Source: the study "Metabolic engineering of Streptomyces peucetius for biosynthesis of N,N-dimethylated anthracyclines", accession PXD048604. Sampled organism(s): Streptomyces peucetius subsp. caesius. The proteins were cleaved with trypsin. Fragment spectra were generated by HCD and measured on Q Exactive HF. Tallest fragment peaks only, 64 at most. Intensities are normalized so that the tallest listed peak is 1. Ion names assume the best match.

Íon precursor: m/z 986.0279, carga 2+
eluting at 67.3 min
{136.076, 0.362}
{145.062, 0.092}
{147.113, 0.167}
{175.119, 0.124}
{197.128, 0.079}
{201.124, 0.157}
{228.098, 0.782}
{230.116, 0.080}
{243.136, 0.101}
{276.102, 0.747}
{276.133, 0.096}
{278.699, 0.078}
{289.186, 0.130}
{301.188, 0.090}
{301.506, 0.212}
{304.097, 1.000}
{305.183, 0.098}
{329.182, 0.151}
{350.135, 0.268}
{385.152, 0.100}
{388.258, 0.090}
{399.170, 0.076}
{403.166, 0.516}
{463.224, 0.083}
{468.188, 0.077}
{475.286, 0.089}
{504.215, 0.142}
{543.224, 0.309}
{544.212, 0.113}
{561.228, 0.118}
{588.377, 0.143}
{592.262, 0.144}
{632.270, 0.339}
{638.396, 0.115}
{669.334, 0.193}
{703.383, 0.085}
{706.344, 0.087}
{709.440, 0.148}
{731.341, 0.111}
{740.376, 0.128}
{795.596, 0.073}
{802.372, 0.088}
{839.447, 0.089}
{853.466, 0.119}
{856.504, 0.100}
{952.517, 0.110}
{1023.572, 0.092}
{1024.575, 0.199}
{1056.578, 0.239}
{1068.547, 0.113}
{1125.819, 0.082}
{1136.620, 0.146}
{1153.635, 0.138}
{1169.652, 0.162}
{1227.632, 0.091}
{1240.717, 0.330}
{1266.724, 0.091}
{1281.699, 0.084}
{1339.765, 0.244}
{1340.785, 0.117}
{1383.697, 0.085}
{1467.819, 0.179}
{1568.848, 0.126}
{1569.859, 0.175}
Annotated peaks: 145.062 (a1) | 147.113 (y1) | 201.124 (y2-NH3) | 230.116 (internal TGA) | 276.102 (a2) | 289.186 (y3) | 304.097 (b2) | 329.182 (internal VTGA) | 385.152 (b3-H2O) | 388.258 (y4) | 403.166 (b3) | 504.215 (b4) | 543.224 (b5-H2O) | 561.228 (b5) | 632.270 (b6) | 638.396 (y6) | 709.440 (y7) | 731.341 (b7) | 802.372 (b8) | 856.504 (y8) | 1056.578 (y10) | 1169.652 (y11) | 1240.717 (y12) | 1339.765 (y13) | 1467.819 (y15)
Call: [+57.0215]-DMVTGAVALAEFAHIVAAK, probability 0.65; or DM[+57.0215]VTGAVALAEFAHIVAAK, probability 0.05; or something unlisted, probability 0.30
The fragments leave the site open.
Measured neutral mass: 1970.041 Da